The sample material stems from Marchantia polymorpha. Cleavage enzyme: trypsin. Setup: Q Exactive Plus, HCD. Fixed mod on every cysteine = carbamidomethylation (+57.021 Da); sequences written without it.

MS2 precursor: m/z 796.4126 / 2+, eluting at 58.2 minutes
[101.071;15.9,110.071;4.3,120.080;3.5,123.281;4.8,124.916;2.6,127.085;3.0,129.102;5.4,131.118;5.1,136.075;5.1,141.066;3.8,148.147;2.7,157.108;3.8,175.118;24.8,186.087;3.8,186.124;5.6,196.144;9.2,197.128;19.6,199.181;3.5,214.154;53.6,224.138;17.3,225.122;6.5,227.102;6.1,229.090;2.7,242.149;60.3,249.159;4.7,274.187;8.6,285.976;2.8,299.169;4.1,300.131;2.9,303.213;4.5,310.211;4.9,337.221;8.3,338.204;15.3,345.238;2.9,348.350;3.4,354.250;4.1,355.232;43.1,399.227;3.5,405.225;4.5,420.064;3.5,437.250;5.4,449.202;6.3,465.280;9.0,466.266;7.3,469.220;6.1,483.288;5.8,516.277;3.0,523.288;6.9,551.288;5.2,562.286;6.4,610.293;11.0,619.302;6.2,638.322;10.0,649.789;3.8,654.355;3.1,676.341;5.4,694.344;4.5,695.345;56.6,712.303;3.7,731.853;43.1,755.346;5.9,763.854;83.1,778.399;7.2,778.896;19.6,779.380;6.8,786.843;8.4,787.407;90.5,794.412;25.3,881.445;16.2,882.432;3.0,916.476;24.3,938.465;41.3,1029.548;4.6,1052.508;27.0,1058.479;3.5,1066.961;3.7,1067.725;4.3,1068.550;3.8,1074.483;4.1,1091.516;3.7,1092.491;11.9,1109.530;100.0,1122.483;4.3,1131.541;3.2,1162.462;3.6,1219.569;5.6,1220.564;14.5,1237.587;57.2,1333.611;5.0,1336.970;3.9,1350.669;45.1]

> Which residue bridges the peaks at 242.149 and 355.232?
The peaks are 113.083 apart, matching leucine or isoleucine (L/I) with residue mass 113.084.

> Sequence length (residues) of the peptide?
It has 15 residues.

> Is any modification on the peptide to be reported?
No, none to report.

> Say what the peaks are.
175.118 is y1 +R, 274.187 is y2 +V, 437.250 is y3 +Y, 551.288 is y4 +N, 638.322 is y5 +S, 695.345 is y6 +G, 794.412 is y7 +V, 881.445 is y8 +S, 938.465 is y9 +G, 1052.508 is y10 +N, 1109.530 is y11 +G, 1237.587 is y12 +Q, 619.302 is y12^2, 1350.669 is y13 +L, 242.149 is b2 +QL, 355.232 is b3 +L, 483.288 is b4 +Q, 654.355 is b6 +GN, 157.108 is y1-H2O, 1091.516 is y11-H2O, 1219.569 is y12-H2O, 1220.564 is y12-NH3, 610.293 is y12-H2O^2, 224.138 is b2-H2O, 225.122 is b2-NH3, 337.221 is b3-H2O, 338.204 is b3-NH3, 465.280 is b4-H2O, 466.266 is b4-NH3, 523.288 is b5-NH3, 694.344 is b7-NH3, 101.071 is a1, 214.154 is a2, 787.407 is parent-H2O^2, 186.087 is int. QG, 229.090 is int. GNG, 299.169 is int. LQG, 300.131 is int. QGN, 136.075 is Y immonium

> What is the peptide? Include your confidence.
QLLQGNGSVGSNYVR (99%)

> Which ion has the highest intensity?
m/z 1109.530 corresponds to y11, i.e. the last 11 residues (GNGSVGSNYVR), charge 1+.

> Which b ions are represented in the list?
b2, b3, b4 and b6.

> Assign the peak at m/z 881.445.
At m/z 881.445 the ion is y8, which denotes the last 8 residues (SVGSNYVR), charge 1+.